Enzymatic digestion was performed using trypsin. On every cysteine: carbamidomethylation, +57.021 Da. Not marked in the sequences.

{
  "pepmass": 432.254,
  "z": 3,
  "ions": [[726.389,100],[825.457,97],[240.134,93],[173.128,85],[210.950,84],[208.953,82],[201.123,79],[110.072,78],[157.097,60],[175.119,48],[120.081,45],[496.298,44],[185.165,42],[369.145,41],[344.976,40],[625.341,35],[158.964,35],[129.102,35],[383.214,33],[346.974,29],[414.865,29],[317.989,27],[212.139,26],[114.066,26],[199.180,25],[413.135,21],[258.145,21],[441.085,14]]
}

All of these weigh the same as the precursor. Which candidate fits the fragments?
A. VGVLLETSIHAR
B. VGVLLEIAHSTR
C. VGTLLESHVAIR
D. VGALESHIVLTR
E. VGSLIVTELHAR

Candidate E.

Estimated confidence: almost certain
Ion assignments: 175.119 is y1, 383.214 is y3, 496.298 is y4, 625.341 is y5, 726.389 is y6, 825.457 is y7, 157.097 is b2, 129.102 is a2, 240.134 is GSL-H2O internal, 258.145 is GSL internal, 110.072 is immonium H